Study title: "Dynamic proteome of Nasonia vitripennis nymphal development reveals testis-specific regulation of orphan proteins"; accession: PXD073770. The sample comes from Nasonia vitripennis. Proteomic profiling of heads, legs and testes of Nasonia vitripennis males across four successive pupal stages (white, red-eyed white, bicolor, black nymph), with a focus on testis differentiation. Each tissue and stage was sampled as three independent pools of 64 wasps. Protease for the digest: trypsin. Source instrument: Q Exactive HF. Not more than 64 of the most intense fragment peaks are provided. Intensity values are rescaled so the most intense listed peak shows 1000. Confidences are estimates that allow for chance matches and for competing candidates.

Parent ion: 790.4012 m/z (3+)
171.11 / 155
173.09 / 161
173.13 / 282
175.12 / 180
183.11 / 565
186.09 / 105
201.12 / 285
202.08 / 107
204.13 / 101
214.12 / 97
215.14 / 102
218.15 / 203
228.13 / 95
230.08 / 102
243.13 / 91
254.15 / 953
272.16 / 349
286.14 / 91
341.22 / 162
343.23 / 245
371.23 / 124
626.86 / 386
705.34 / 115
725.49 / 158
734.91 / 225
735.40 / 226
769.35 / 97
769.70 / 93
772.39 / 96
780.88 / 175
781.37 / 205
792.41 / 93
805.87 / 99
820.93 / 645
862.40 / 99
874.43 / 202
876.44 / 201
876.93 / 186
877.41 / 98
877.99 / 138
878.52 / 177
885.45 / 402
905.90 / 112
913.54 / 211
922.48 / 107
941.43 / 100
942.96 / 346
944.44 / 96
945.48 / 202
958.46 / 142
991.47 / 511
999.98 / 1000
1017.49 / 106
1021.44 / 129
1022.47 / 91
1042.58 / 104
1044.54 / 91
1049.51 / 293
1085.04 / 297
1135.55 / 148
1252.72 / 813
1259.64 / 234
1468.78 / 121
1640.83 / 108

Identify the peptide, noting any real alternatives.
VTAVNDEGDSEPLESERPIIAK
Confidence: near certain, 99%
Runners-up: none

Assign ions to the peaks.
171.11: internal-AV
173.09: internal-TA
173.13: a2
183.11: b2-H2O
201.12: b2
202.08: internal-ND-CO
214.12: internal-VN
215.14: internal-LE-CO
218.15: y2
230.08: internal-ND
243.13: internal-LE
254.15: b3-H2O
272.16: b3
343.23: a4
371.23: b4
626.86: y11(2+)
734.91: y13(2+)
735.40: y13(2+) isotope
792.41: y14(2+)
820.93: y15(2+)
876.44: y16-H2O(2+)
876.93: y16-NH3(2+)
885.45: y16(2+)
905.90: b17-H2O(2+)
913.54: y8
942.96: y17(2+)
991.47: y18-NH3(2+)
999.98: y18(2+)
1042.58: y9
1049.51: y19(2+)
1085.04: y20(2+)
1135.55: y21(2+)
1252.72: y11
1468.78: y13
1640.83: y15

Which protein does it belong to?
non-specific serine/threonine protein kinase (A0A7M7T6N7), residues 3234 to 3255 (shared; other genes: 9).

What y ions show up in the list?
y2, y8, y9, y11, y13, y14, y15, y16, y17, y18, y19, y20 and y21.